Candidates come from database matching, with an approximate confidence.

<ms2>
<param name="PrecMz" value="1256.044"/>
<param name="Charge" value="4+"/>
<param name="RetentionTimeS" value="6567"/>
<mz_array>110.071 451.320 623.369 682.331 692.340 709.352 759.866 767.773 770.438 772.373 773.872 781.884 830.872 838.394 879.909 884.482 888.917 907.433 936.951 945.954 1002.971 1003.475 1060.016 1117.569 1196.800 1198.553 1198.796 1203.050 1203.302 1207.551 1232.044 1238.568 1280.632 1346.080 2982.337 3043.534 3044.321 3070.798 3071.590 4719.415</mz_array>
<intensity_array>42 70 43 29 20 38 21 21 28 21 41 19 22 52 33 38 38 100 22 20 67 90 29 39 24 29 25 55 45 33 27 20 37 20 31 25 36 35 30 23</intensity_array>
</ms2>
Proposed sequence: [+304.2071]-EEESQPLYHEETIDLGGDEFAS[+79.9663]EENEPTS[+79.9663]EGSHNFGDK[+304.2071], 35%; or [+304.2071]-EEESQPLYHEETIDLGGDEFAS[+79.9663]EENEPTSEGS[+79.9663]HNFGDK[+304.2071], 30%; or [+304.2071]-EEESQPLYHEETIDLGGDEFASEENEPT[+79.9663]S[+79.9663]EGSHNFGDK[+304.2071], 15%; or [+304.2071]-EEESQPLYHEETIDLGGDEFASEENEPT[+79.9663]SEGS[+79.9663]HNFGDK[+304.2071], 10%
Precursor neutral mass: 5020.147 Da
Peak labels under the best match: 110.071 is Imm-H, 451.320 is y1, 623.369 is y3, 682.331 is y10-98^2, 692.340 is b3, 709.352 is b9^2, 770.438 is y4, 773.872 is b10^2, 838.394 is b11^2, 879.909 is b12-18^2, 884.482 is y5, 888.917 is b12^2, 907.433 is b5, 936.951 is b13-17^2, 1002.971 is b14^2, 1003.475 is b14^2+i, 1117.569 is b7, 1238.568 is b19^2, 1280.632 is b8

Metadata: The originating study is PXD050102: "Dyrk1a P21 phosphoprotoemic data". Biological source: Mus musculus. Enzyme: trypsin. Spectra from Orbitrap Fusion, fragmentation method HCD.